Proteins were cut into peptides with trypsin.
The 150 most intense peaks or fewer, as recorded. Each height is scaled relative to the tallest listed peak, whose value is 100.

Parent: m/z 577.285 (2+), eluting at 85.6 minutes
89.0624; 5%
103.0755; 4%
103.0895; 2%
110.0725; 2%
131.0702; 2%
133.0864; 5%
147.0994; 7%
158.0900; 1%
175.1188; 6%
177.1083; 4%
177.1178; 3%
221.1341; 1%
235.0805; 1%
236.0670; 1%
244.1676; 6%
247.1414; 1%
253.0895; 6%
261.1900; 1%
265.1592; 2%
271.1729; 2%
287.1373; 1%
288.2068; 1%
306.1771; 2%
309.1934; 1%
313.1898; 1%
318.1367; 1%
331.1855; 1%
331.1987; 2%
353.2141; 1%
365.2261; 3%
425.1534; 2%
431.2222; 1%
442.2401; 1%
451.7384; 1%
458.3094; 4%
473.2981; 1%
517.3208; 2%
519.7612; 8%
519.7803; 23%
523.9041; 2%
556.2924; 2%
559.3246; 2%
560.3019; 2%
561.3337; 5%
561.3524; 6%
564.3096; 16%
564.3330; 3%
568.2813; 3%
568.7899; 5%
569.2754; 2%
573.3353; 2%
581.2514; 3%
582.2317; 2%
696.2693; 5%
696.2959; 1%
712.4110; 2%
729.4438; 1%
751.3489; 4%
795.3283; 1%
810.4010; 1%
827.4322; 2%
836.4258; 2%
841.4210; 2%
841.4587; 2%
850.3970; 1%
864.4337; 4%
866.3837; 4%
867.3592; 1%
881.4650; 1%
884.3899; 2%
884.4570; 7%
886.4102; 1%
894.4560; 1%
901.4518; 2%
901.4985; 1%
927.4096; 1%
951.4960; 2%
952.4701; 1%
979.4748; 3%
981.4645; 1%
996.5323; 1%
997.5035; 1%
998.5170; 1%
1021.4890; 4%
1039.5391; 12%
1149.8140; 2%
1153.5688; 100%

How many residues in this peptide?
It contains 10 residues.

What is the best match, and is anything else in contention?
DHGDRDVALR - high

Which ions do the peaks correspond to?
y1 at 175.12, y2 at 288.21, y4 at 458.31, y5 at 573.34, y6 at 729.44, y6^2+ at 365.23, y8 at 901.50, y9^2+ at 519.78, b2 at 253.09, b4 at 425.15, b5 at 581.25, b6 at 696.27, b7 at 795.33, b8 at 866.38, b9 at 979.47, y1-NH3 at 158.09, y2-NH3 at 271.17, y6-NH3 at 712.41, y7-NH3 at 827.43, y8-NH3 at 884.46, y8-H2O^2+ at 442.24, b2-H2O at 235.08, parent-H2O^2+ at 568.28, parent-NH3^2+ at 568.79, imm(H) at 110.07